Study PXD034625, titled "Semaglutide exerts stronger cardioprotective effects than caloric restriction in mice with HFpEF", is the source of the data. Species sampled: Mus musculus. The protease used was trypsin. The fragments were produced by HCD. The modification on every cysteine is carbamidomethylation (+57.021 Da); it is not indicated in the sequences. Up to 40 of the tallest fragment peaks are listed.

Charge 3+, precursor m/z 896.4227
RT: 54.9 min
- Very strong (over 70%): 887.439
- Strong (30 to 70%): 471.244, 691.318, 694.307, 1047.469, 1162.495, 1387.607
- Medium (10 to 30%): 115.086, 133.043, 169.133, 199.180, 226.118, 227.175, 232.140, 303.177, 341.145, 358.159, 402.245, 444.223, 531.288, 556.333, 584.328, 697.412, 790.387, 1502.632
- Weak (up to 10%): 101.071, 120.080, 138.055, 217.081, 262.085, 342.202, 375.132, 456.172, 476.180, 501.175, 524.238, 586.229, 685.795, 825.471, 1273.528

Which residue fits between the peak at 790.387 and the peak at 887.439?
They sit 97.052 apart, and that matches proline (P) (residue mass 97.053).

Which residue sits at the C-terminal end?
Arginine [R].

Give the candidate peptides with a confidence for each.
#1 ILDELLQTCVDPQDCPVCEVAGR | near certain

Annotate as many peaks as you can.
y2+ = 232.140, y3+ = 303.177, y4+ = 402.245, y5+ = 531.288, y6+ = 691.318, y7+ = 790.387, y8+ = 887.439, y8++ = 444.223, y9+ = 1047.469, y9++ = 524.238, y10+ = 1162.495, y12+ = 1387.607, y12++ = 694.307, y13+ = 1502.632, b2+ = 227.175, b3+ = 342.202, b4+ = 471.244, b5+ = 584.328, b6+ = 697.412, b7+ = 825.471, y11-NH3+ = 1273.528, y12-NH3++ = 685.795, a2+ = 199.180, a5+ = 556.333, int PQ = 226.118, int TC = 262.085, int DPQ = 341.145, int LDE = 358.159, int CVD = 375.132, int DPQD = 456.172, int TCVD = 476.180, int PQDC = 501.175, immonium Q = 101.071, immonium C(cam) = 133.043

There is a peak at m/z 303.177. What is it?
The peak at m/z 303.177 belongs to y3+, i.e. the last 3 residues (AGR), charge 1+.

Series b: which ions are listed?
b2, b3, b4, b5, b6 and b7.

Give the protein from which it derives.
von Willebrand factor (Vwf, Q8CIZ8), residues 1182 to 1204.

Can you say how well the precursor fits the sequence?
The mass error is +2.3 ppm, as the calculated m/z is 896.4206.